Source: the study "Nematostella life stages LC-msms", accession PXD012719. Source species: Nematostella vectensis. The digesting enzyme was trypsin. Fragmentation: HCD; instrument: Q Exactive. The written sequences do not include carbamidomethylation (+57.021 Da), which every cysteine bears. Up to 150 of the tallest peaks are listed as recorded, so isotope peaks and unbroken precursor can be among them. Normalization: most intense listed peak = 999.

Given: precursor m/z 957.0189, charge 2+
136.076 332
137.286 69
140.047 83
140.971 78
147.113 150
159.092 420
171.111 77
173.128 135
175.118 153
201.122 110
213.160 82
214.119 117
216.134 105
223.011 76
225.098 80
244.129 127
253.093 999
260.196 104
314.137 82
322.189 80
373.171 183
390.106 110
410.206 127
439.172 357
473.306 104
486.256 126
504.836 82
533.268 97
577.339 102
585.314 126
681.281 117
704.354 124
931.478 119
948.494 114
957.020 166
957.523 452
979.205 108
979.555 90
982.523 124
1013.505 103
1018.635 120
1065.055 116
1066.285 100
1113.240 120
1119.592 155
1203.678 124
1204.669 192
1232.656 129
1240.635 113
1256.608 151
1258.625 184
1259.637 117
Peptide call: DHWNQTIVALVYNVLK
Chance of being right: 0.99
Error: +1.3 ppm
Cleavages seen: 8 of 15
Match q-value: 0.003
Source protein: Serine/threonine protein phosphatase 2A regulatory subunit (NEMVEDRAFT_v1g159439, A7RJB0)
Organism: Nematostella vectensis
Measured neutral mass: 1912.023 Da
Interpreted peaks:
  253.093 b(2)
  159.092 imm W
  439.172 b(3)
  136.076 imm Y
  957.020 precursor 2+
  147.113 y(1)
  1018.635 y(9)
  214.119 internal NV
  681.281 b(5)
  948.494 precursor-NH3 2+
  260.196 y(2)
  473.306 y(4)
  533.268 b(9) 2+
  213.160 internal IV
  225.098 a(2)
  171.111 internal VA